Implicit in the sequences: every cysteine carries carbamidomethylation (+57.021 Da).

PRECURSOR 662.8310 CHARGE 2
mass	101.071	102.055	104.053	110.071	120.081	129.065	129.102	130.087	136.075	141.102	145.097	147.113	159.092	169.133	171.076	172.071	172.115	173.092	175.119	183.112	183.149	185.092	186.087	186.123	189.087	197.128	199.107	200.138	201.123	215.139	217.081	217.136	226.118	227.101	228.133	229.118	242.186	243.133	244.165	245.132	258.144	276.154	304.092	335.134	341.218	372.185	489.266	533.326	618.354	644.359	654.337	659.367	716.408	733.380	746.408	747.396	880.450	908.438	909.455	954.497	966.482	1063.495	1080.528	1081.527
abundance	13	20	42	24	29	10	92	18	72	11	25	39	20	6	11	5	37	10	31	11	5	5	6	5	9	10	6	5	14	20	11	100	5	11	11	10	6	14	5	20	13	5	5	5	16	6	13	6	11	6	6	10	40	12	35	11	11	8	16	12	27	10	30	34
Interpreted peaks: 102.055 immonium E, 104.053 immonium M, 129.102 y_1-H2O, 130.087 y_1-NH3, 136.075 immonium Y, 147.113 y_1, 217.136 a_2, 245.132 b_2, 258.144 y_2-H2O, 276.154 y_2, 335.134 internal NGY, 372.185 internal SGLN, 489.266 y_4, 659.367 y_6, 746.408 y_7, 909.455 y_8, 966.482 y_9, 1063.495 y_10-NH3, 1080.528 y_10, 1081.527 y_10+i
Candidate: MLNGYSGLNVEK - 99%
Modified residues: none; Calculated monoisotopic mass: 1323.6493 Da; Mass error: -1.4 ppm; Explained intensity: 53%; Backbone bonds with an ion: 8 of 11; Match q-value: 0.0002; Protein match: Innexin (inx, A0A8S3PTP2); Precursor neutral mass: 1323.647 Da; Order not fixed by the main ion series: M1-L2, G7-L8, N9-V10

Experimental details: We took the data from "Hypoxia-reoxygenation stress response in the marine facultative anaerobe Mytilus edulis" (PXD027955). Organism of origin: Mytilus edulis. Proteolytic enzyme: trypsin. The instrument in this experiment was Q Exactive.